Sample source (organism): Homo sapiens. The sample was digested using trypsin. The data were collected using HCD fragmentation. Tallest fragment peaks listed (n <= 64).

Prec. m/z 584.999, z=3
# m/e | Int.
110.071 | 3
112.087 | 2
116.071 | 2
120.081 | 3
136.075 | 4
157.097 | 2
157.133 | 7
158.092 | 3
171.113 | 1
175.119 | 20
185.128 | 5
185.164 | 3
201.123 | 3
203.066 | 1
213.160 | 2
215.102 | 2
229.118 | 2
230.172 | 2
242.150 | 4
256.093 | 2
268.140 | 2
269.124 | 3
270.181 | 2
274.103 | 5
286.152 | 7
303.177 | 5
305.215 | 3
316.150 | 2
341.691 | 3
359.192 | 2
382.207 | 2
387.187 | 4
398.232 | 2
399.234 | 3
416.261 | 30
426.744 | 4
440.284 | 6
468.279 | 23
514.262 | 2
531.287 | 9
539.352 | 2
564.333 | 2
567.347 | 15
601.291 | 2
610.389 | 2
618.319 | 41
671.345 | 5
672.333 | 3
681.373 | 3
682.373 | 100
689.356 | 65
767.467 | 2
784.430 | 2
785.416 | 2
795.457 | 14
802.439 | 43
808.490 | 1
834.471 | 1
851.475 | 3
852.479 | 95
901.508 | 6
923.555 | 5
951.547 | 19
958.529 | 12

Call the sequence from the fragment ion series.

The precursor, m/z 584.999 with charge state 3+, has neutral mass 1751.975 Da.

Take water plus a proton (19.018) as the start and read the y series from the C-terminus:
y1 175.119: +156.101 = R
y2 303.177: +128.058 = Q
y3 416.261: +113.084 = L/I
y4 531.287: +115.026 = D
y5 618.319: +87.032 = S
y6 689.356: +71.037 = A
y7 802.439: +113.083 = L/I
y8 901.508: +99.069 = V
y9 958.529: +57.021 = G
How far from the last y ion to MH+? 794.45 = a gap of unknown composition

b series, N-terminal end first, starting from the mass of a proton (1.007):
b1 468.279: +467.272 = Y with the terminal +304.21
b2 567.347: +99.068 = V
b3 682.373: +115.026 = D
b4 795.457: +113.084 = L/I
b5 852.479: +57.022 = G
b6 951.547: +99.068 = V

The spectrum is assigned to [TMTpro]-YVDIGVLASDLQR, calculated mass 1751.974 Da. These steps cannot tell L from I.

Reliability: firm, 99%
Fragment ions:
112.09,Imm-R-NH3
136.08,Imm-Y
157.10,int. GV
157.13,int. LA-CO
158.09,y1-NH3
171.11,int. IG
175.12,y1
185.13,int. LA
185.16,int. VL-CO
201.12,int. DI-CO
203.07,int. SD
213.16,int. VL
215.10,int. VD
229.12,int. DI
242.15,int. LQ
256.09,int. ASD-H2O
270.18,int. IGV
274.10,int. ASD
286.15,y2-NH3
303.18,y2
305.22,intact tag
316.15,int. SDL
387.19,int. LASD
399.23,y3-NH3
416.26,y3
440.28,a1
468.28,b1
514.26,y4-NH3
531.29,y4
539.35,a2
567.35,b2
601.29,y5-NH3
618.32,y5
671.35,y6-H2O
672.33,y6-NH3
682.37,b3
689.36,y6
784.43,y7-H2O
785.42,y7-NH3
795.46,b4
802.44,y7
834.47,b5-H2O
852.48,b5
901.51,y8
923.56,a6
951.55,b6
958.53,y9